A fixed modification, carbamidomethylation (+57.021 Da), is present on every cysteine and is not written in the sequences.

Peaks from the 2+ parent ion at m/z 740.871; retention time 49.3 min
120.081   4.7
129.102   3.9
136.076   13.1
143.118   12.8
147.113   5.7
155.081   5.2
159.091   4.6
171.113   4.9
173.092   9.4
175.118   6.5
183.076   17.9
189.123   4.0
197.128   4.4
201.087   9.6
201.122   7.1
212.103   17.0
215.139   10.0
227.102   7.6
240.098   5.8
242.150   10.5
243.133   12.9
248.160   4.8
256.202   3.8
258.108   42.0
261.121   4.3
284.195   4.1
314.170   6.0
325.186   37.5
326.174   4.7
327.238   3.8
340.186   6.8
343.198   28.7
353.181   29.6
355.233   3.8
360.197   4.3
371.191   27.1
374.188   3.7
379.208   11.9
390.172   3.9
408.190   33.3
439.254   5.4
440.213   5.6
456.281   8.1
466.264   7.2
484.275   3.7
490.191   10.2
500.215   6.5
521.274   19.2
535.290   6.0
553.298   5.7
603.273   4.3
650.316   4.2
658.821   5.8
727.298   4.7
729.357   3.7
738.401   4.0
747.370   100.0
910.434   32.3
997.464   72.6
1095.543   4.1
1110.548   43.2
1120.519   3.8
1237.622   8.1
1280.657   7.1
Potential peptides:
1) EAGLLSYPEICTK, probability 0.99
Calculated mass: 1479.7279 Da
Matched intensity: 77%
Cleavages seen: 11 of 12
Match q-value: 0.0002
Protein's organism: Psylliodes chrysocephalus
Order not fixed by the main ion series: E1-A2
What each peak is: 129.102 is y1-H2O, 136.076 is immonium Y, 143.118 is internal GL-CO, 147.113 is y1, 171.113 is internal GL, 173.092 is a2, 183.076 is b2-H2O, 201.087 is b2, 201.122 is internal LS, 215.139 is internal EI-CO, 227.102 is internal PE, 240.098 is b3-H2O, 242.150 is internal AGL, 243.133 is internal EI, 248.160 is y2, 258.108 is b3, 261.121 is internal YP, 284.195 is internal GLL, 340.186 is internal PEI, 343.198 is a4, 353.181 is b4-H2O, 355.233 is internal AGLL, 371.191 is b4, 374.188 is y6²⁺, 408.190 is y3, 456.281 is a5, 466.264 is b5-H2O, 484.275 is b5, 500.215 is internal PEIC, 521.274 is y4, 553.298 is b6-H2O, 650.316 is y5, 729.357 is y6-H2O, 747.370 is y6, 910.434 is y7, 997.464 is y8, 1110.548 is y9, 1280.657 is y11

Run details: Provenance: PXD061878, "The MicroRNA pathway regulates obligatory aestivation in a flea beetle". The sample under study is from Psylliodes chrysocephalus. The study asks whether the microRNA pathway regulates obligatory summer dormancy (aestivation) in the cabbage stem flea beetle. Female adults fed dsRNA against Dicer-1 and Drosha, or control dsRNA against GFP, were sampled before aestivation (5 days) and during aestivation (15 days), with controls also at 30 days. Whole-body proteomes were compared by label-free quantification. Sample details: material: whole body, adult females (pool of 4). Enzymatic digestion was performed using trypsin. Note that the data were acquired on Q Exactive with HCD fragmentation.